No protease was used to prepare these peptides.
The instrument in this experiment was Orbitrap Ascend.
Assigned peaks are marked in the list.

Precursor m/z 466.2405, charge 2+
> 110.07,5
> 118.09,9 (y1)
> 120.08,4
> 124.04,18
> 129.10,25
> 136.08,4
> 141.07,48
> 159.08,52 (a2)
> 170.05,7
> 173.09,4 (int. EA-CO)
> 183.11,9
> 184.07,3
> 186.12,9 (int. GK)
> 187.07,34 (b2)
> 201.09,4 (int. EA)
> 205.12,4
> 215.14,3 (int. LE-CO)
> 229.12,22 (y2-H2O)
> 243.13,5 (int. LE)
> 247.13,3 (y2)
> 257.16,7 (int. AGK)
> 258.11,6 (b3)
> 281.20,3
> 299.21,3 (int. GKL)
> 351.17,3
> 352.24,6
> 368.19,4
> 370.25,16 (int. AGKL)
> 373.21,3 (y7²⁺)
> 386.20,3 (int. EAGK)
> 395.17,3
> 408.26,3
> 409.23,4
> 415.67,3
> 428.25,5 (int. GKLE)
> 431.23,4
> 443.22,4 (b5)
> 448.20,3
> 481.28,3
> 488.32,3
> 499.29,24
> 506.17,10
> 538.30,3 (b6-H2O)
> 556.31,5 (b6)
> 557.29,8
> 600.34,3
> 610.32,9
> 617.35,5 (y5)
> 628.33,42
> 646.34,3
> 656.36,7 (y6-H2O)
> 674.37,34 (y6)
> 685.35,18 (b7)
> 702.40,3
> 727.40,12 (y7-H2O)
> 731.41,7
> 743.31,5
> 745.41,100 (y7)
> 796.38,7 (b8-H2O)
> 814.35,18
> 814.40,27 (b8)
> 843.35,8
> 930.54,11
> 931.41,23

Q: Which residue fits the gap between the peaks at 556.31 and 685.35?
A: They sit 129.04 apart, and that matches glutamate (E) (residue mass 129.04).

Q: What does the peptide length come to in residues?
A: Residues: 9.

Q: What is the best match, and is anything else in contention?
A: GEAGKLEEV - 0.99

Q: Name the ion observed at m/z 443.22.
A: m/z 443.22 is identified as b5, representing the first 5 residues (GEAGK), charge 1+.

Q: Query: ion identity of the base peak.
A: Ion y7 is the peak at m/z 745.41: the last 7 residues (AGKLEEV), charge 1+.

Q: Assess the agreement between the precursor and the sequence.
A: Error in ppm: +0.7 (calculated m/z 466.2402).

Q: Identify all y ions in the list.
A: y1, y2, y5, y6 and y7.